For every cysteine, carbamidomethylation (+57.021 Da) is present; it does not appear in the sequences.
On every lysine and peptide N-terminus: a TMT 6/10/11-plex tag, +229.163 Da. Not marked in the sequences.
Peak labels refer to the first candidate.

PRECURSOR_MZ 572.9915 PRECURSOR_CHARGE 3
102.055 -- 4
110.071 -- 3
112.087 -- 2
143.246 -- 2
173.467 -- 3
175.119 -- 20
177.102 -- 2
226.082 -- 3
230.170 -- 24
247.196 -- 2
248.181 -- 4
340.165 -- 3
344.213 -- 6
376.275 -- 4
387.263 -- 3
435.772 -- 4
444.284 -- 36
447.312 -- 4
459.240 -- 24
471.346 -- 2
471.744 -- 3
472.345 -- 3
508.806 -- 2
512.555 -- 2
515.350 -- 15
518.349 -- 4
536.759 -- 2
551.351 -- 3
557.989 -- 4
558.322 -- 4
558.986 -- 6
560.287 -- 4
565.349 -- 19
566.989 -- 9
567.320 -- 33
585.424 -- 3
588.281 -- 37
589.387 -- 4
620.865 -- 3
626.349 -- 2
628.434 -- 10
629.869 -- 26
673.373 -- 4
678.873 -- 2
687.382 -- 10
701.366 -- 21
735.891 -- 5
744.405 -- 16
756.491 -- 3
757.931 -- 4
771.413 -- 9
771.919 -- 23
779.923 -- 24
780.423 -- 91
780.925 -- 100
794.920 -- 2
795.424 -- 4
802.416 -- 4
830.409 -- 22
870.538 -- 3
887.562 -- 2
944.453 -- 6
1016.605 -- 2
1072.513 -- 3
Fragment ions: {"175.119": "y1", "387.263": "y4^2+", "887.562": "y5", "444.284": "y5^2+", "1016.605": "y6", "508.806": "y6^2+", "565.349": "y7^2+", "629.869": "y8^2+", "687.382": "y9^2+", "344.213": "b1", "459.240": "b2", "588.281": "b3", "701.366": "b4", "830.409": "b5", "944.453": "b6", "1072.513": "b7", "515.350": "y2-17", "628.434": "y3-17", "756.491": "y4-17", "870.538": "y5-17", "435.772": "y5-17^2+", "620.865": "y8-18^2+", "678.873": "y9-17^2+", "560.287": "a3", "673.373": "a4", "802.416": "a5", "566.989": "parent-18^3+", "567.320": "parent-17^3+", "471.346": "int LK", "102.055": "imm(E)", "112.087": "imm(R-17)", "230.170": "intact tag"}
Interpretation: NDEIENQLKR
Confidence: 99%
Mods: only the fixed ones
Mass error: -2.6 ppm
Matched intensity: 51%
Bond coverage: 8 of 9
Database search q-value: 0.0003
Protein match: Uncharacterized protein (CTHT_0022920, G0S4I2)
Protein positions: 16-25
Protein's organism: Chaetomium thermophilum
Observed mass: 1715.953 Da
Residues whose order the peaks leave open: L8-K9

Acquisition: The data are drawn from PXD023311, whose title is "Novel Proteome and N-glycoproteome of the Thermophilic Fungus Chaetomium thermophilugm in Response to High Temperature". Organism: Thermochaetoides thermophila. Sample conditions: strain: CGMCC 3.17990; material: mycelium; medium: CCM medium; time: 3 days growth; temperature: 30, 50 and 55 °C mixed in one TMT set; fraction: 11. The protease here was trypsin. MS instrument: Q Exactive Plus | fragmentation: HCD.